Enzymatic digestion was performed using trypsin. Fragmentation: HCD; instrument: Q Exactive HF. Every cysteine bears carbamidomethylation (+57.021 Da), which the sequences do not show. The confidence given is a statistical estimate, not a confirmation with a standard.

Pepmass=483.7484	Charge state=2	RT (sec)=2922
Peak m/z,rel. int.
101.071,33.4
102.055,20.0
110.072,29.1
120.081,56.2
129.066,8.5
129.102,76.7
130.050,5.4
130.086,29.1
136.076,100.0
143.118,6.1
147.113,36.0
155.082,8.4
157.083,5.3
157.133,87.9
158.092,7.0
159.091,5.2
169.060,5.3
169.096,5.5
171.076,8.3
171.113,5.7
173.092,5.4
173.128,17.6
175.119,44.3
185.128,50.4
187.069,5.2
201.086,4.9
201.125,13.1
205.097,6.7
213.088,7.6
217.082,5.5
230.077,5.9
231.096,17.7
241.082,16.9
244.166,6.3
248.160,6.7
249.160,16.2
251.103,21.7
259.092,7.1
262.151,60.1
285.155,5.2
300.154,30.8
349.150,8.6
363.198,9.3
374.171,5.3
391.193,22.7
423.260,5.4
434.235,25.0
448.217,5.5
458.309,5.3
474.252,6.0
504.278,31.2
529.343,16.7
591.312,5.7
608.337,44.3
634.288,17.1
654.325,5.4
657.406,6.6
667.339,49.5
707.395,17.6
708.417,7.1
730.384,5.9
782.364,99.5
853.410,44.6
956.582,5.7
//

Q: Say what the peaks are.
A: 175.119 (y1+), 262.151 (y2+), 391.193 (y3+), 504.278 (y4+), 667.339 (y5+), 782.364 (y6+), 853.410 (y7+), 185.128 (b2+), 300.154 (b3+), 158.092 (y1-NH3+), 374.171 (y3-NH3+), 157.133 (a2+), 187.069 (int(AD)), 217.082 (int(ES)), 102.055 (immonium E), 136.076 (immonium Y)

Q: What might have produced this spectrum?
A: LADYIESR, probability 99%

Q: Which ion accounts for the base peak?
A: The ion observed at m/z 136.076 is immonium Y. It represents the immonium ion of tyrosine.

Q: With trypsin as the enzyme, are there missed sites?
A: Zero missed sites.